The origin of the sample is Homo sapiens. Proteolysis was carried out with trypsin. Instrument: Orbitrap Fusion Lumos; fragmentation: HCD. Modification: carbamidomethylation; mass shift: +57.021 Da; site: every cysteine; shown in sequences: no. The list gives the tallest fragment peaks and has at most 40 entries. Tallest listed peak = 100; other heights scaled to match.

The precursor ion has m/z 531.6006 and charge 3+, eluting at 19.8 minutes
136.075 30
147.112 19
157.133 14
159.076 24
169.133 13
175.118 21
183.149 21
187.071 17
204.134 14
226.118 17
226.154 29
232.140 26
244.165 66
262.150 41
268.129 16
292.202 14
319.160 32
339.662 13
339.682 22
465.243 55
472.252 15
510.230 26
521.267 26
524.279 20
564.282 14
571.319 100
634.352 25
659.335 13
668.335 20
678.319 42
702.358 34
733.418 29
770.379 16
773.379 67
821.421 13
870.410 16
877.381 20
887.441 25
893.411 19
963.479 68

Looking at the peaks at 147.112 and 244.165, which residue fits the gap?
Taking the difference yields 97.053, in agreement with proline (P), residue mass 97.053.

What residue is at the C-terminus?
Lysine, K.

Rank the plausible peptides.
KEHDPVGQMVNNPK
Probability: 99%

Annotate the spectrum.
y1 at 147.112; y2-H2O at 226.154; y2 at 244.165; y4 at 472.252; b4 at 510.230; y5 at 571.319; y6 at 702.358; y8-NH3 at 870.410; y8 at 887.441